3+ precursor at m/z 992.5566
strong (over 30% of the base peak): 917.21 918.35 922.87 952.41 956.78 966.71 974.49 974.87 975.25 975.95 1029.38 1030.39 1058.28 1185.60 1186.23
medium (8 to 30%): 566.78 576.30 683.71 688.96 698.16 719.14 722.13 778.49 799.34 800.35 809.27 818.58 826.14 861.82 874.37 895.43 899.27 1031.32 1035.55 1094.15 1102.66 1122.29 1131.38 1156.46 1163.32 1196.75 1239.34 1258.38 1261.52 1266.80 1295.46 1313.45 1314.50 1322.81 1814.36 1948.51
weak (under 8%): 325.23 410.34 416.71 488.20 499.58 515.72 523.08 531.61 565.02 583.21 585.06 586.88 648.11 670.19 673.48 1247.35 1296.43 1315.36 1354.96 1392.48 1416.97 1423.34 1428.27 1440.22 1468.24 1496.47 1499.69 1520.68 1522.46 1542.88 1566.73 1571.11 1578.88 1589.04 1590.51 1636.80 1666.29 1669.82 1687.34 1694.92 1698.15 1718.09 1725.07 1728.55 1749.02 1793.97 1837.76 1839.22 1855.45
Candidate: SIPEAIYEYIILMIAILPPANVASFVK, 0.60
Precursor neutral mass: 2974.648 Da
Peak annotations:
mz,ion
1029.38,y10
899.27,y17²⁺
917.21,b16²⁺
974.49,b17²⁺
818.58,y8-NH3
1030.39,y10 13C

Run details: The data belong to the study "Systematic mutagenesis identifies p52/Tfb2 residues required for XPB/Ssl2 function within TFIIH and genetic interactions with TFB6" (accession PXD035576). Source species: Saccharomyces cerevisiae. Sample details: material: Rad3-protein A immunoprecipitate (TFIIH) from whole-cell extract; medium: CSM minus leucine; extract: IgG pull-down, TEV elution, trypsin digest. Protease: trypsin. The measurements were made on Orbitrap Eclipse. MS2 resolution: low (0.5 m/z tolerance).